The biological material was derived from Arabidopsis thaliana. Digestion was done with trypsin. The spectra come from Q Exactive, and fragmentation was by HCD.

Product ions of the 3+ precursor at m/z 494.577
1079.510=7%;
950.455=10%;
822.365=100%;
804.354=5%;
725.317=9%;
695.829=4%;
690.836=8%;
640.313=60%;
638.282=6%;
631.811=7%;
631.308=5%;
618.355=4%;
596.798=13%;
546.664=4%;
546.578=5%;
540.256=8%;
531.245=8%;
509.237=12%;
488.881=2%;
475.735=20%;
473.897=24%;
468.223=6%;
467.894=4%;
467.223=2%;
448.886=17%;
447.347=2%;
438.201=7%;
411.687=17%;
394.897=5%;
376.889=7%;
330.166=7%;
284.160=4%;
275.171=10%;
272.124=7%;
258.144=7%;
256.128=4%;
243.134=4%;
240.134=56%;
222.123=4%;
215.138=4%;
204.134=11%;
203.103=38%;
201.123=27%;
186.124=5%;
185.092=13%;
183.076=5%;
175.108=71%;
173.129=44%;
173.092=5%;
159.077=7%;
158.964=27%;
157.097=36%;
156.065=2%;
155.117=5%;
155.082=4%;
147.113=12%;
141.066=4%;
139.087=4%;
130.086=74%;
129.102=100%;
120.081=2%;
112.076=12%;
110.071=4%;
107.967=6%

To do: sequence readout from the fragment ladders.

Charge 3+ and m/z 494.577 put the neutral mass of the precursor at 1480.709 Da.

y series (read from the C-terminus; start 19.018, water plus a proton):
y1 147.113: +128.095 = K
y2 204.134: +57.021 = G
y3 275.171: +71.037 = A
y4 438.201: +163.030 = M(+31.99)
y5 509.237: +71.036 = A
y6 638.282: +129.045 = E
y7 725.317: +87.035 = S
y8 822.365: +97.048 = P
y9 950.455: +128.090 = K
y10 1079.510: +129.055 = E
Last y ion to whole peptide (MH+): 402.21 = an unassigned stretch

Putting the steps together: {402.21}EKPSEAM(diox)AGK. This is not a full sequence.

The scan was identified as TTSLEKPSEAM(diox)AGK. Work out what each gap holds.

402.21 = TTSL (calculated 402.211)
The whole peptide comes to 1480.708 Da, against 1480.709 measured.

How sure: 90%
Fragment annotation: 822.365 [y8], 129.102 [y1-18], 130.086 [y1-17], 175.108 [a2], 640.313 [y12^2], 173.129 [int SL-28], 203.103 [b2], 201.123 [int SL], 475.735 [y9^2], 411.687 [y8^2], 185.092 [b2-18], 596.798 [y11^2], 147.113 [y1], 509.237 [y5], 204.134 [y2], 275.171 [y3], 950.455 [y9], 725.317 [y7], 690.836 [y13^2], 531.245 [y10-18^2], 540.256 [y10^2], 438.201 [y4], 631.811 [y12-18^2 M+1], 1079.510 [y10], 272.124 [b3-18], 258.144 [y3-17], 330.166 [int SLE], 638.282 [y6], 804.354 [y8-18], 186.124 [y2-18], 631.308 [y12-18^2], 215.138 [int LE-28], 243.134 [int LE], 467.223 [y9-17^2]